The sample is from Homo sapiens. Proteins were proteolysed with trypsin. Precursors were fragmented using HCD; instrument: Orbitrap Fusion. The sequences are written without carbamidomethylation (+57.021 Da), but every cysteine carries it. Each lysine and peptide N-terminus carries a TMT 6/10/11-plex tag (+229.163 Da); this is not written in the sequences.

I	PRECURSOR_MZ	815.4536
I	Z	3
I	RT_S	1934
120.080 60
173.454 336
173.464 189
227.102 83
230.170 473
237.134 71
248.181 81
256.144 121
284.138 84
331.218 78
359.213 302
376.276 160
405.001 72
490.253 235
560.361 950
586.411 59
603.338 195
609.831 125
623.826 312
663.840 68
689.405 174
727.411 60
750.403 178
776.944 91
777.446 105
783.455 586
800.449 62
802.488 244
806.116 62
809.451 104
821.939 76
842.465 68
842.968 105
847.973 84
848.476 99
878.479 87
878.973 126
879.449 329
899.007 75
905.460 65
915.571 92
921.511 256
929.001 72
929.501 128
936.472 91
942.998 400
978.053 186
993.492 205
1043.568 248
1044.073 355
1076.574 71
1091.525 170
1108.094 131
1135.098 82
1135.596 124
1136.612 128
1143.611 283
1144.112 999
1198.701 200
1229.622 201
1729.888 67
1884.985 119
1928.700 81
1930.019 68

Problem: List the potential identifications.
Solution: EMLFEGGPRPWILEPSK, 99%

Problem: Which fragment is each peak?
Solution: Imm-F 120.080; int. EP 227.102; intact tag 230.170; int. PW-CO 256.144; int. PW 284.138; a1 331.218; b1 359.213; y1 376.276; b2 490.253; y3 560.361; b3 603.338; b9²⁺ 623.826; b10-NH3²⁺ 663.840; y4 689.405; b4 750.403; y12²⁺ 783.455; y5 802.488; prec-H2O³⁺ 809.451; b12²⁺ 821.939; y13²⁺ 847.973; y13²⁺ isotope 848.476; b13²⁺ 878.479; b13²⁺ isotope 878.973; b5 879.449; y6 915.571; y14²⁺ 921.511; b6 936.472; b14²⁺ 942.998; y15²⁺ 978.053; b7 993.492; y16²⁺ 1043.568; y16²⁺ isotope 1044.073; y8 1198.701; b9-NH3 1229.622; b14 1884.985